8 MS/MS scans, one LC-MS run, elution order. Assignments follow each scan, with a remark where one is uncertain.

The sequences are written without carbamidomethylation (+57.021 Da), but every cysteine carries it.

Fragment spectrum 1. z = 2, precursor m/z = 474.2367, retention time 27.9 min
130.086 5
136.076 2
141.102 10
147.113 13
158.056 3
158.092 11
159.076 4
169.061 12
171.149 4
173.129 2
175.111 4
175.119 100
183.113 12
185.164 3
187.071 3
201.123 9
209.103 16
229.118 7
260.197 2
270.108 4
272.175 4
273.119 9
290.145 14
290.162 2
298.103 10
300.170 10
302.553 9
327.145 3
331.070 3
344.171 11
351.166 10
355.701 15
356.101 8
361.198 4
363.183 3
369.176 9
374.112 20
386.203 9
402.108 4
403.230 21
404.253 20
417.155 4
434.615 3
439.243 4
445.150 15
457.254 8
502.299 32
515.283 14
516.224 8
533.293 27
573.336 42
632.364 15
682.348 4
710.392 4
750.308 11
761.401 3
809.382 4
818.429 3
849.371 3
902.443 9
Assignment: EGEVEGSLK
Certainty: 0.99
Bond coverage: 7 of 8
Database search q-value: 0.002
Residues the ladder does not order: G6-S7
Peak labels: [(147.113, "y1"), (260.197, "y2"), (404.253, "y4"), (533.293, "y5"), (632.364, "y6"), (761.401, "y7"), (818.429, "y8"), (187.071, "b2"), (130.086, "y1-NH3"), (515.283, "y5-H2O"), (169.061, "b2-H2O"), (298.103, "b3-H2O"), (159.076, "a2")]

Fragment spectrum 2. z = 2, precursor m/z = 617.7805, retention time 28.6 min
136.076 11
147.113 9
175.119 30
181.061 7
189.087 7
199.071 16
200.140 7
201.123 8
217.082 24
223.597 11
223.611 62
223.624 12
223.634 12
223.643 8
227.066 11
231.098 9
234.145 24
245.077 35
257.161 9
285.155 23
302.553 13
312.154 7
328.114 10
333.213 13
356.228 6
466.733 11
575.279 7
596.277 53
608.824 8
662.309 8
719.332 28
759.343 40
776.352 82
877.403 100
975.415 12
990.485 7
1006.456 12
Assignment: not identified

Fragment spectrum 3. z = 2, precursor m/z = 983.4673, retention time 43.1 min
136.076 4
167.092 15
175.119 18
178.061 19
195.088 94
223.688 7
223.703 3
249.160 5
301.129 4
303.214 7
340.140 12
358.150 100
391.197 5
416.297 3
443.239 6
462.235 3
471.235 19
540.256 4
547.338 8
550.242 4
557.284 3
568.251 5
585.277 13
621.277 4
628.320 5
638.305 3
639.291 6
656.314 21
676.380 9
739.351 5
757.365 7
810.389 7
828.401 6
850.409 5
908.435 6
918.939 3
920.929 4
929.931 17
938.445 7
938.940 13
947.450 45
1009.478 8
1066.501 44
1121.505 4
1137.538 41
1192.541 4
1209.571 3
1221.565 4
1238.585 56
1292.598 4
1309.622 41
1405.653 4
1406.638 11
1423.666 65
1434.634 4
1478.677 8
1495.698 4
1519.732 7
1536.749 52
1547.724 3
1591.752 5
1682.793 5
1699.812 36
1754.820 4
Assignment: no confident match
Several fragments fit a peptide of similar m/z: GHYLNATAGTCEEM(+15.99)IKR [z=2] - y1 175.119, b2 195.088, y2 303.214, b3 358.150, y3 416.297, b4 471.235, b5 585.277, b6 656.314, b7 757.365, b8 828.401

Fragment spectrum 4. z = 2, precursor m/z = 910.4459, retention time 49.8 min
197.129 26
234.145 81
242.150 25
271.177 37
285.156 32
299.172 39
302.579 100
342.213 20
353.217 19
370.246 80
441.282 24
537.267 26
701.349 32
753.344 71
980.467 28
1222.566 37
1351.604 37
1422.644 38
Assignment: not identified

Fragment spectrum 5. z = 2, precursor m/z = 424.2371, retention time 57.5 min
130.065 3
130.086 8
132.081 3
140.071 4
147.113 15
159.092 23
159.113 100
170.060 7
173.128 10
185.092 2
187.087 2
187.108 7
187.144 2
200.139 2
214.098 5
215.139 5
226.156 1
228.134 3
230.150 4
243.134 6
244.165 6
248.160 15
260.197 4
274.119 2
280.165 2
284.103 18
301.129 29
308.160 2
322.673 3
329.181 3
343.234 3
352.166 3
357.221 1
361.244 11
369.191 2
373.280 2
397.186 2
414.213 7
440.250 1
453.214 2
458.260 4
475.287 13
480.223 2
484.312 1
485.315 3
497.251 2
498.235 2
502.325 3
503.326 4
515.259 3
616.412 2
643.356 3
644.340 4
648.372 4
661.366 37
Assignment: SVWNLTK
Certainty: 0.95
Bond coverage: 5 of 6
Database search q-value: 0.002
Residues the ladder does not order: S1-V2
Peak labels: [(147.113, "y1"), (248.160, "y2"), (361.244, "y3"), (475.287, "y4"), (661.366, "y5"), (187.108, "b2"), (130.086, "y1-NH3"), (230.150, "y2-H2O"), (343.234, "y3-H2O"), (458.260, "y4-NH3"), (643.356, "y5-H2O"), (644.340, "y5-NH3"), (322.673, "y5-NH3 2+"), (159.113, "a2"), (187.144, "internal LT-CO"), (200.139, "internal NL-CO"), (215.139, "internal LT"), (228.134, "internal NL"), (301.129, "internal WN"), (329.181, "internal NLT"), (414.213, "internal WNL"), (515.259, "internal WNLT"), (159.092, "W immonium")]

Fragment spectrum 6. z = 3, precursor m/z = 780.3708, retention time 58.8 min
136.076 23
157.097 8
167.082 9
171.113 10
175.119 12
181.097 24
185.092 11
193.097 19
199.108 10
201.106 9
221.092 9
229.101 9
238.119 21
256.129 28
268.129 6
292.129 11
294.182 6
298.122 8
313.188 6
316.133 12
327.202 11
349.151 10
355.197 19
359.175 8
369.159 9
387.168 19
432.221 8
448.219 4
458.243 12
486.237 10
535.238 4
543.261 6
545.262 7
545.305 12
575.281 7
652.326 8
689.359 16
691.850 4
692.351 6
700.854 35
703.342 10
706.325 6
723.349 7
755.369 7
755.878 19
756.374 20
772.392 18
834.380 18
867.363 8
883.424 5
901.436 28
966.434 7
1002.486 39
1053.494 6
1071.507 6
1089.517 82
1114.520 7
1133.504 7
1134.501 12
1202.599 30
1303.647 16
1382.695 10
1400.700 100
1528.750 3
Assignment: no peptide assigned

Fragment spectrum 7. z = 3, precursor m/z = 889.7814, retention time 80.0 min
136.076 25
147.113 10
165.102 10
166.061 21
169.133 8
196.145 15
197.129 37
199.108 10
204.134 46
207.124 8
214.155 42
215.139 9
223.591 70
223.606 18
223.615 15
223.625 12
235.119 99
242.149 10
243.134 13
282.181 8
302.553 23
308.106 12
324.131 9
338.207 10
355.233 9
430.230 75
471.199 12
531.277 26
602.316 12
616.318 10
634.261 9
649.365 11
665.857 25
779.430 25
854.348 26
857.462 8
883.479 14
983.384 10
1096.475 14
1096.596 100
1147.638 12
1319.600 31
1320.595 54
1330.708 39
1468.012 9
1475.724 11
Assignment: QLLEYGYFHADPHPGNLLATPEGK
Certainty: 0.90
Bond coverage: 9 of 23
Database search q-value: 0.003
Residues the ladder does not order: Q1-L2, E4-D11, P12-H13, P14-L18, P21-E22
Peak labels: [(147.113, "y1"), (204.134, "y2"), (430.230, "y4"), (531.277, "y5"), (602.316, "y6"), (1096.596, "y11"), (1330.708, "y13"), (665.857, "y13 2+"), (242.149, "b2"), (355.233, "b3"), (338.207, "b3-NH3"), (1319.600, "b11-H2O"), (1320.595, "b11-NH3"), (214.155, "a2"), (199.108, "internal TP"), (207.124, "internal PH-CO"), (215.139, "internal LE-CO"), (235.119, "internal PH"), (243.134, "internal LE"), (324.131, "internal HAD"), (471.199, "internal FHAD"), (616.318, "internal PHPGNL"), (136.076, "Y immonium")]

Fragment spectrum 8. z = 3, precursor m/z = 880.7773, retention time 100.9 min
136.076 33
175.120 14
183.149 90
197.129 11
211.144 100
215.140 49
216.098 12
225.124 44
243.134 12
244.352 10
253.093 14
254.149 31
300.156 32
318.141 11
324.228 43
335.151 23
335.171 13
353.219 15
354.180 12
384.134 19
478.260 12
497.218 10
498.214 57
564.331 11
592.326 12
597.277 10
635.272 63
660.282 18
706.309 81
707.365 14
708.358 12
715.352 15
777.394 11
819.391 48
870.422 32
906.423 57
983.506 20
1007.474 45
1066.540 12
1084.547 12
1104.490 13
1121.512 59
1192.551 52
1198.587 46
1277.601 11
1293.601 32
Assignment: no peptide assigned

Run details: Material from Cajanus cajan was analysed. Leaf protein extraction, FASP digestion with trypsin, C18 stage-tip cleanup, LC-MS/MS on Q Exactive HF. Sample conditions: material: leaf. Proteins were subjected to digestion with trypsin. For these measurements the instrument was Q Exactive HF.